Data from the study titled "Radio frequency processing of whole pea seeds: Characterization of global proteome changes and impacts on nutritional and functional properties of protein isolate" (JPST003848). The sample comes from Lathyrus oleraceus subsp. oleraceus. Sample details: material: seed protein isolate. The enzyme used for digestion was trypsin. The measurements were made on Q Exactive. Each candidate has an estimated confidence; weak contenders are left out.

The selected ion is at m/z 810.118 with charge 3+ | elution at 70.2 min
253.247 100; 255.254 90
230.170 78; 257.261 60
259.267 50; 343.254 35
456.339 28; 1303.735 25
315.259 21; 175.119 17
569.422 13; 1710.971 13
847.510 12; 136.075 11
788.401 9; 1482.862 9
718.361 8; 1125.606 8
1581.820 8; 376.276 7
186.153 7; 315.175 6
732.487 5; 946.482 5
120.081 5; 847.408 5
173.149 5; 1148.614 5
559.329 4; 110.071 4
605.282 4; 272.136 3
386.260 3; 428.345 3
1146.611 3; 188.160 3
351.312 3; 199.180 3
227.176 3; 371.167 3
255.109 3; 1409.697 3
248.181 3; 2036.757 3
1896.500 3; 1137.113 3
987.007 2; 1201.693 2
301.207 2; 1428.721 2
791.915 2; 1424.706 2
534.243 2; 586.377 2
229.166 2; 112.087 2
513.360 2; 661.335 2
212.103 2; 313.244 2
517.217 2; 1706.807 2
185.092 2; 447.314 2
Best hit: (tmt)-LLLYDYDK(tmt)VELANMNR (prob. 0.99)
Modified residues: a TMT 6/10/11-plex tag on the N-terminus and a TMT 6/10/11-plex tag on K8 | Explained intensity: 44% | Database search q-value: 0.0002 | Organism: Pisum sativum | Residues the ladder does not order: Y6-D7, N13-N15
Assigned peaks:
175.12	y(1)
534.24	y(4)
605.28	y(5)
718.36	y(6)
847.41	y(7)
946.48	y(8)
1303.74	y(9)
1581.82	y(11)
987.01	y(14)++
343.25	b(1)
456.34	b(2)
569.42	b(3)
732.49	b(4)
847.51	b(5)
1125.61	b(7)
1482.86	b(8)
1710.97	b(10)
272.14	y(2)-NH3
517.22	y(4)-NH3
315.26	a(1)
428.35	a(2)
586.38	int. K(tmt)VE
112.09	Imm-R-NH3
136.08	Imm-Y
230.17	cleaved tag